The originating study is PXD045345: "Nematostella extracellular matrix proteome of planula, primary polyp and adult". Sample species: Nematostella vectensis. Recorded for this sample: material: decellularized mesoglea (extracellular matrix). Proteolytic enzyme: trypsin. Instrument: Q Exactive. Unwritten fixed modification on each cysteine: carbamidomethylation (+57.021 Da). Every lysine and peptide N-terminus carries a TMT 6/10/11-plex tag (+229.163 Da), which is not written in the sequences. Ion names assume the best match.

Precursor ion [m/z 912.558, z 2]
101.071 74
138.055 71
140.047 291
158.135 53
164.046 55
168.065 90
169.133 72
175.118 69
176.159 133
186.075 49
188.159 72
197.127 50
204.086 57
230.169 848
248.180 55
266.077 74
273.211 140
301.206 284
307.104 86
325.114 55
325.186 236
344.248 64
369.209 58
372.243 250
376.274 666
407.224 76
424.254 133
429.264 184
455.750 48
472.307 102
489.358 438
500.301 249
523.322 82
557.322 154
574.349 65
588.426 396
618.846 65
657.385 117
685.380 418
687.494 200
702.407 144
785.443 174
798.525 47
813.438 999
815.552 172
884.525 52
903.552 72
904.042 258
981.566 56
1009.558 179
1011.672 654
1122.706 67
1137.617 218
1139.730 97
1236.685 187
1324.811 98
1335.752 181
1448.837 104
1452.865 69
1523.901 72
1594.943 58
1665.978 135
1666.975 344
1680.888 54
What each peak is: 101.071: imm. Q, 169.133: internal PV-CO, 197.127: internal PV, 230.169: tag ion, 273.211: a1, 301.206: b1, 325.186: internal QPV, 344.248: a2, 372.243: b2, 376.274: y1, 424.254: internal PVQV, 429.264: b3, 472.307: a4, 489.358: y2, 500.301: b4, 523.322: internal PVQVV, 557.322: b5, 588.426: y3, 657.385: a6, 685.380: b6, 687.494: y4, 785.443: a7, 798.525: y5-NH3, 813.438: b7, 815.552: y5, 903.552: precursor-H2O(2+), 904.042: precursor-NH3(2+), 981.566: a9, 1009.558: b9, 1011.672: y7, 1122.706: y8-NH3, 1137.617: b10, 1139.730: y8, 1236.685: b11, 1324.811: y10, 1335.752: b12, 1448.837: b13, 1452.865: y12, 1523.901: y13
Candidates:
- AAGAGQQPVQVVIK (confidence 99%)
Formula: C76[13C]8H144N20[15N]2O22
Calculated mass: 1823.1035 Da
Share of listed intensity explained: 79%
Bonds covered: 12 of 13
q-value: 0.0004
Source protein: Dynactin subunit 1 (NEMVEDRAFT_v1g81224, A7RGS4)
Location: 999-1012
Species: Nematostella vectensis
Measured neutral mass: 1823.101 Da
Order taken from the database: P8-V9